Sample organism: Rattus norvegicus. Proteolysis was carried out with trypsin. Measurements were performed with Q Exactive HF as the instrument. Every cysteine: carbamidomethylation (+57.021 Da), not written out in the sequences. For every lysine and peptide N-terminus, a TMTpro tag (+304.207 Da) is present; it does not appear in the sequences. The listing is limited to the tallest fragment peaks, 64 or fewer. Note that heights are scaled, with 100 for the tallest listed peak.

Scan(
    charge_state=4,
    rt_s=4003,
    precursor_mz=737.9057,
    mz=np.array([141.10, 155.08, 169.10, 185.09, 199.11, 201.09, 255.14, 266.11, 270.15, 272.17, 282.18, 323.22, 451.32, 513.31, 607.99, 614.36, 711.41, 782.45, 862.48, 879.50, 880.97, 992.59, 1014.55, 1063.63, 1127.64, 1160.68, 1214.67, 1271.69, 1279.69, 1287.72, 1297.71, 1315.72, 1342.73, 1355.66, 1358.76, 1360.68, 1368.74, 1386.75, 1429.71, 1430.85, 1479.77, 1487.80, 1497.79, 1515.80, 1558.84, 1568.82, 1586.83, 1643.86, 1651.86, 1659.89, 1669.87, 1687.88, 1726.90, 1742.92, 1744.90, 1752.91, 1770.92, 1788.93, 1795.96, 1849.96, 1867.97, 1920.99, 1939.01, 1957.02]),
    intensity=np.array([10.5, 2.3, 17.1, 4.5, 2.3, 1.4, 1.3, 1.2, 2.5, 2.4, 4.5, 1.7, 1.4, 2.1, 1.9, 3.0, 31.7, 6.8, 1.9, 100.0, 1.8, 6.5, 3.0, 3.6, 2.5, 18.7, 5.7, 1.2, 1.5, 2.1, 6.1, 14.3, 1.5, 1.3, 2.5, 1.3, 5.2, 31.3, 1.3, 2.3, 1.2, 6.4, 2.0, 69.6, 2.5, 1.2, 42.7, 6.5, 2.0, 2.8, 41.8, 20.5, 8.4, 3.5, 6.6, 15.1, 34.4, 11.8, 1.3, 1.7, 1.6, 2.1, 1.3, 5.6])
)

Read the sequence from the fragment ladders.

A neutral mass of 2947.594 Da follows from the precursor at m/z 737.9057 with charge 4+.

The y ladder begins at 19.018 (water plus a proton) and is read from the C-terminus:
y2 272.17: +253.15 = perhaps P + R (order unknown)
y4 513.31: +241.14 = perhaps L/I + Q (order unknown)
y5 614.36: +101.05 = T
y6 711.41: +97.05 = P
y7 782.45: +71.04 = A
y8 879.50: +97.05 = P
y9 992.59: +113.09 = L/I
y10 1063.63: +71.04 = A
y11 1160.68: +97.05 = P
From the final y ion to the whole peptide (MH+): 1787.92 = a stretch of undetermined residues

Reading from the N-terminal end, the b series starts at a proton (1.007):
b ion 1014.55: +1013.54 = a stretch of undetermined residues
b ion 1127.64: +113.09 = L/I
b ion 1214.67: +87.03 = S
b ion 1315.72: +101.05 = T
b ion 1386.75: +71.03 = A
b ion 1515.80: +129.05 = E
b ion 1586.83: +71.03 = A
b ion 1687.88: +101.05 = T
b ion 1788.93: +101.05 = T
b ion 1957.02: +168.09 = perhaps A + P (order unknown)

Together the steps give [gap 1013.54]LSTAEATTPALPAPT[gap 241.14][gap 253.15], with each open stretch written as its mass. Mass does not tell L from I, so L stands for either.

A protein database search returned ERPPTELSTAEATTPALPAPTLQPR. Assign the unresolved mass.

1013.54 Da is (+304.21)-ERPPTE, whose residues add up to 1013.547.
241.14 Da is LQ, whose residues add up to 241.143.
253.15 Da is PR, whose residues add up to 253.154.
Total: 2947.594 Da calculated, 2947.594 Da from the precursor.

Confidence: secure, 99%
Identified fragments: y2 (272.17); y4 (513.31); y5 (614.36); y6 (711.41); y7 (782.45); y8 (879.50); y9 (992.59); y10 (1063.63); y11 (1160.68); b6 (1014.55); b7 (1127.64); b8 (1214.67); b9 (1315.72); b10 (1386.75); b11 (1515.80); b12 (1586.83); b13 (1687.88); b14 (1788.93); b16 (1957.02); y2-NH3 (255.14); y8-NH3 (862.48); b9-H2O (1297.71); b10-H2O (1368.74); b11-H2O (1497.79); b12-H2O (1568.82); b13-H2O (1669.87); b14-H2O (1770.92); b15-H2O (1867.97); b16-H2O (1939.01); a9 (1287.72); a10 (1358.76); a11 (1487.80); a12 (1558.84); a13 (1659.89); internal PA-CO (141.10); internal PA (169.10); internal PT (199.11); internal AE (201.09); internal TPA (270.15); internal PAL (282.18)